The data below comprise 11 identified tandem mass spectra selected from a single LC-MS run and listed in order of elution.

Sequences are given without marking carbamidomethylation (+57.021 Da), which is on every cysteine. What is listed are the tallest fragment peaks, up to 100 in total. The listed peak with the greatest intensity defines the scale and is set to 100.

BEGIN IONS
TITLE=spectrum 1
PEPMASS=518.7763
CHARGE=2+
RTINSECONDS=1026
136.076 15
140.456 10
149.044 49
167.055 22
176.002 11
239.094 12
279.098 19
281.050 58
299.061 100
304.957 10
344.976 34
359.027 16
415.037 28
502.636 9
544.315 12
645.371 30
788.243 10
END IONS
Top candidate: YDITSGRPK
Chance of being right: 90%
Close rivals: nothing close
Formula: C45H73N13O15
Fragment annotation: 645.37 -> y6, 279.10 -> b2, 136.08 -> imm. Y, 544.32 -> y5

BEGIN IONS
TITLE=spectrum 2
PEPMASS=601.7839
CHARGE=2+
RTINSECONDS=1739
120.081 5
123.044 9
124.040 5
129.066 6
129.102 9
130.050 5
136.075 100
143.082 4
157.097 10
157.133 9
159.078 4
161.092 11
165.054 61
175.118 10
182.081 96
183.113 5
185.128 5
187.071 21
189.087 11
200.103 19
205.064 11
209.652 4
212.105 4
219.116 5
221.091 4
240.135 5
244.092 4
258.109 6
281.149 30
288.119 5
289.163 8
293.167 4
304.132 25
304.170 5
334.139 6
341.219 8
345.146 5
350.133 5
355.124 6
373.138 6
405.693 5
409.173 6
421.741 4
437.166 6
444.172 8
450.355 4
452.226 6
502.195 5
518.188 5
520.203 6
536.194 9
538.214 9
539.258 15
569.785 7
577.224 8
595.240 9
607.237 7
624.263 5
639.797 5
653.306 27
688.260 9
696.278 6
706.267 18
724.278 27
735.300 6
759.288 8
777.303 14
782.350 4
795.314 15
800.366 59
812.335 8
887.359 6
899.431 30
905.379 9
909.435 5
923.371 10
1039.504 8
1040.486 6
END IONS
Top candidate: VGM[Oxidation]VFNSYGGR
Chance of being right: 99%
Close rivals: nothing close
Formula: C52H79N15O16S
Fragment annotation: 136.08 -> imm. Y, 800.37 -> y7, 899.43 -> y8, 653.31 -> y6, 304.13 -> b3, 539.26 -> y5, 175.12 -> y1, 157.10 -> b2, 129.10 -> a2, 289.16 -> y3, 569.79 -> precursor-CH4SO++, 452.23 -> y4, 120.08 -> imm. F, 240.14 -> b3-CH4SO, 782.35 -> y7-H2O

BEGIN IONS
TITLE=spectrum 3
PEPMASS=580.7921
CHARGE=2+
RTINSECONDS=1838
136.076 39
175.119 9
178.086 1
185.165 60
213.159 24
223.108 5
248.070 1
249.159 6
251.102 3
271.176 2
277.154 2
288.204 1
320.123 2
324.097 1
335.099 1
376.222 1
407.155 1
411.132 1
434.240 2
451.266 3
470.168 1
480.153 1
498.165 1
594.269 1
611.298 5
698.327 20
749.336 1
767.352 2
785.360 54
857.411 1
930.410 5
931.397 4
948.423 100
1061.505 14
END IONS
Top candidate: VLYSSCYLR
Chance of being right: 99%
Close rivals: nothing close
Formula: C52H81N13O15S
Fragment annotation: 948.42 -> y7, 185.17 -> a2, 785.36 -> y6, 136.08 -> imm. Y, 213.16 -> b2, 698.33 -> y5, 1061.51 -> y8, 175.12 -> y1, 249.16 -> int LY-CO, 930.41 -> y7-H2O, 611.30 -> y4, 223.11 -> int YS-CO, 931.40 -> y7-NH3, 251.10 -> int YS, 451.27 -> y3, 767.35 -> y6-H2O, 434.24 -> y3-NH3, 277.15 -> int LY, 271.18 -> y2-NH3, 376.22 -> b3, 288.20 -> y2, 335.10 -> int SSC, 594.27 -> y4-NH3, 248.07 -> int SC, 411.13 -> int SCY, 498.17 -> int YSSC

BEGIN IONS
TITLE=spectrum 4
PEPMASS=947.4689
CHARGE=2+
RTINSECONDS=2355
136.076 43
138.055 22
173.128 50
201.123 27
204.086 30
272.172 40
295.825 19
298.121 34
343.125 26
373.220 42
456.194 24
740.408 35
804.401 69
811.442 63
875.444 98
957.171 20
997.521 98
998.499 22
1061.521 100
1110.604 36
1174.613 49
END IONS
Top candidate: SIYGGNQLWAGGM[Oxidation]AVTPR
Chance of being right: 90%
Close rivals: nothing close
Formula: C83H128N24O25S
Fragment annotation: 1061.52 -> y10, 997.52 -> y10-CH4SO, 875.44 -> y9, 804.40 -> y8, 811.44 -> y9-CH4SO, 173.13 -> a2, 1174.61 -> y11, 136.08 -> imm. Y, 373.22 -> y3, 272.17 -> y2, 1110.60 -> y11-CH4SO, 740.41 -> y8-CH4SO, 201.12 -> b2

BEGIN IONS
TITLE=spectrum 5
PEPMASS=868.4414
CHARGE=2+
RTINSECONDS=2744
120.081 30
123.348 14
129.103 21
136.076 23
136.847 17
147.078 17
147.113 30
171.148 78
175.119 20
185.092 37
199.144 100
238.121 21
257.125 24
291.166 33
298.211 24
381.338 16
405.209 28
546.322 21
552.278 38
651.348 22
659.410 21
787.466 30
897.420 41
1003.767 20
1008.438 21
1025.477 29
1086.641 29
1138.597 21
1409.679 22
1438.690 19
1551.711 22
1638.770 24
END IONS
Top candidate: VVVADNLQDMVFNSGK
Chance of being right: 99%
Close rivals: nothing close
Formula: C75H122N20O25S
Fragment annotation: 199.14 -> b2, 171.15 -> a2, 897.42 -> y8, 552.28 -> y5, 291.17 -> y3, 120.08 -> imm. F, 147.11 -> y1, 1025.48 -> y9, 405.21 -> y4, 298.21 -> b3, 651.35 -> y6, 129.10 -> y1-H2O, 1008.44 -> y9-NH3

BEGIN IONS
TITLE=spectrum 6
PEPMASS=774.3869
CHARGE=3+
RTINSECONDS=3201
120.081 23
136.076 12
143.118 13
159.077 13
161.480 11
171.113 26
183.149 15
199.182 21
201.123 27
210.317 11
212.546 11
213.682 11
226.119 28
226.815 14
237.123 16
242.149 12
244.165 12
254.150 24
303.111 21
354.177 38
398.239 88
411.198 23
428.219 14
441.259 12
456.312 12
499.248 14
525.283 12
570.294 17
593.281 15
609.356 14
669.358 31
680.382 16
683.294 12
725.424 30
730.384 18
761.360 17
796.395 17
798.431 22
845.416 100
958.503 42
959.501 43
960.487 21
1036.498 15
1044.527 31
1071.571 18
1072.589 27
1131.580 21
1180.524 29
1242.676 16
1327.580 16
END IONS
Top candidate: VAAAADAVVLIM[Oxidation]GSDQSIETESK
Chance of being right: 90%
Close rivals: nothing close
Formula: C97H165N25O38S
Fragment annotation: 669.36 -> b8, 1180.52 -> y11, 171.11 -> b2, 570.29 -> b7, 1327.58 -> y12, 1036.50 -> y9, 593.28 -> y5, 499.25 -> b6, 143.12 -> a2, 242.15 -> b3

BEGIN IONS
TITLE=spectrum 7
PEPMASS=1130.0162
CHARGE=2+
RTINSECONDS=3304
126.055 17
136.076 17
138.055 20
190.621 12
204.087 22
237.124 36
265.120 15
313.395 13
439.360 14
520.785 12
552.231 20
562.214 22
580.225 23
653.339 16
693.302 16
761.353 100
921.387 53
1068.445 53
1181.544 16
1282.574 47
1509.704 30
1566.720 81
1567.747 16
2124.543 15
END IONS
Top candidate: TYEDAIGGGLTIFCPGDDVMK
Chance of being right: 90%
Close rivals: nothing close
Formula: C98H151N23O34S2
Fragment annotation: 761.35 -> y7, 1566.72 -> y15, 1068.45 -> y9, 921.39 -> y8, 1282.57 -> y11, 237.12 -> a2, 1509.70 -> y14, 580.23 -> b5, 562.21 -> b5-H2O, 552.23 -> a5, 136.08 -> imm. Y, 693.30 -> b6, 1181.54 -> y10, 265.12 -> b2

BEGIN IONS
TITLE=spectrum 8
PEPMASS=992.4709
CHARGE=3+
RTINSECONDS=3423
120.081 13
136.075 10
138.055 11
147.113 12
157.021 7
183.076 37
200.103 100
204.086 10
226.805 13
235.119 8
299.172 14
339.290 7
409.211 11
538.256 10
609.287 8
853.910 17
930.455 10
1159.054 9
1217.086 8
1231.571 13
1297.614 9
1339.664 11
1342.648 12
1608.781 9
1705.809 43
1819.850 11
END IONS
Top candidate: AQVDTGSSFTYLPHETYEQVLAEFDK
Chance of being right: 90%
Close rivals: nothing close
Formula: C134H195N31O46
Fragment annotation: 200.10 -> b2, 1705.81 -> y14, 183.08 -> b2-NH3, 299.17 -> b3, 120.08 -> imm. F, 1342.65 -> y11, 147.11 -> y1, 409.21 -> y3, 538.26 -> y4, 136.08 -> imm. Y, 1159.05 -> y19++, 609.29 -> y5, 235.12 -> int PH

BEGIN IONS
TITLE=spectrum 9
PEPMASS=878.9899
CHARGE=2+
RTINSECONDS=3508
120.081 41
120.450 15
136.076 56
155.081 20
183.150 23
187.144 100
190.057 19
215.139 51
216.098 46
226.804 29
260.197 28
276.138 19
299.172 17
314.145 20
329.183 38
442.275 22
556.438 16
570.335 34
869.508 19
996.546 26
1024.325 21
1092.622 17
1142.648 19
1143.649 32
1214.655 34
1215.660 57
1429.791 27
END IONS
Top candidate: TLNTLAFQNAIFYLK
Chance of being right: 90%
Close rivals: nothing close
Formula: C84H129N19O22
Fragment annotation: 187.14 -> a2, 136.08 -> imm. Y, 215.14 -> b2, 216.10 -> int NT, 120.08 -> imm. F, 329.18 -> b3, 1214.66 -> y10, 570.34 -> y4, 260.20 -> y2, 996.55 -> y8, 314.15 -> int QNA, 299.17 -> int NAI

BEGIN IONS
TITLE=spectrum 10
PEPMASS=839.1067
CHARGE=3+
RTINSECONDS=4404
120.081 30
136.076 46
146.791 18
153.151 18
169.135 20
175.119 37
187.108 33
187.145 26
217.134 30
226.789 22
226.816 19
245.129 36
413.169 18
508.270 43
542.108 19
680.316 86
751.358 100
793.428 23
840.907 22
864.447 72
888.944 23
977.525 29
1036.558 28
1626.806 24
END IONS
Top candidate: SVIPVPFPPPAGDYTILAGDWFR
Chance of being right: 90%
Close rivals: nothing close
Formula: C122H175N27O31
Fragment annotation: 751.36 -> y6, 680.32 -> y5, 864.45 -> y7, 136.08 -> imm. Y, 508.27 -> y3, 175.12 -> y1, 245.13 -> int PF, 187.11 -> b2, 217.13 -> int PF-CO, 120.08 -> imm. F, 977.53 -> y8

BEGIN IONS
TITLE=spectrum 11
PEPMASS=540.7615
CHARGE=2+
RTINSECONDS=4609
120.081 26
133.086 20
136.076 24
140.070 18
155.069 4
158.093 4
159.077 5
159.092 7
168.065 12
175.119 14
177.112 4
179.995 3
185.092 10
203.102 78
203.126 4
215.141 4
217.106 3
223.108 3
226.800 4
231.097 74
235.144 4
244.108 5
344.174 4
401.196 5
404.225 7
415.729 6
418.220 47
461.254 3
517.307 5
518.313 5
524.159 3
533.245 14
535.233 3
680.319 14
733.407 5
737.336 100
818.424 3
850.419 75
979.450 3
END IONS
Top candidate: TEIGFDGWR
Chance of being right: 99%
Close rivals: nothing close
Formula: C49H69N13O15
Fragment annotation: 737.34 -> y6, 203.10 -> a2, 850.42 -> y7, 231.10 -> b2, 418.22 -> y3, 120.08 -> imm. F, 175.12 -> y1, 533.25 -> y4, 680.32 -> y5, 159.09 -> imm. W, 244.11 -> int GW, 344.17 -> y2-NH3, 158.09 -> y1-NH3

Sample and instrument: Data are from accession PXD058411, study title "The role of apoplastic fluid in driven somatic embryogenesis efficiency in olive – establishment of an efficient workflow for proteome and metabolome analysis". Sample from Olea europaea subsp. europaea. Conditioned medium centrifuged, filtered (0.45/0.22 µm), lyophilized, TCA/acetone precipitated (or loaded directly), S-Trap trypsin digestion, C18 StageTip cleanup; nanoLC on 50 cm C18, 90 min gradient, Orbitrap Exploris 240 positive DDA top20 HCD. Sample conditions: strain: cultivar Galega vulgar, embryogenic line; material: conditioned culture medium (secretome). Proteins were cut into peptides with trypsin. Spectra were acquired on Orbitrap Exploris 240.